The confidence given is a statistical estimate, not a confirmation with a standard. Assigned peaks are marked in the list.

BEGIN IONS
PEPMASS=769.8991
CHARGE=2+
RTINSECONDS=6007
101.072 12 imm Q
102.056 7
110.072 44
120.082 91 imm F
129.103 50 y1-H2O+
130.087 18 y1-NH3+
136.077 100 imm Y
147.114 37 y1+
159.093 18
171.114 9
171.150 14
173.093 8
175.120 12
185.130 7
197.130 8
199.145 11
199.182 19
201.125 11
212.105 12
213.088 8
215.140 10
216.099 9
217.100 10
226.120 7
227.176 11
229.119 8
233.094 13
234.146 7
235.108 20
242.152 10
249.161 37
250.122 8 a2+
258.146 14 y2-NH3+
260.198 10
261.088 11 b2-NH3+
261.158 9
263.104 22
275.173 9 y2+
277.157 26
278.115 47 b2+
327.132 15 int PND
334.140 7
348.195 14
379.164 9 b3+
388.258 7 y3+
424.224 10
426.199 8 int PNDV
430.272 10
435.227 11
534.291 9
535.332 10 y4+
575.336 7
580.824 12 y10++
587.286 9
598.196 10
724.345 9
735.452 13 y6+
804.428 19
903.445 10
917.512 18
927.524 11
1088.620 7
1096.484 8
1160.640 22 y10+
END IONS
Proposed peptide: YNTPNDVSLFLQK (confidence 0.99)
Modified residues: none | Elemental formula: C70H107N17O22 | Mass error: +3.9 ppm | Bonds covered: 7 of 12 | Source protein: Vacuolar protein sorting-associated protein 45 (CAALFM_C603300CA, A0A1D8PQ45) | Position in protein: 434-446 | Taxon: Candida albicans
Probably co-isolated: IYATGIIGNVVNSSK, charge 2, m/z 768.43; its peaks: y2+ 234.146 | b2+ 277.157 | b3+ 348.195 | y5+ 534.291 | y8+ 804.428 | y9+ 917.512

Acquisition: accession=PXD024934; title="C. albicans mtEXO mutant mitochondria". Sample source (organism): Candida albicans. Experimental condition: material: isolated mitochondria; extract: FASP trypsin digest. enzyme=trypsin. Data were collected with HCD fragmentation on LTQ Orbitrap Elite.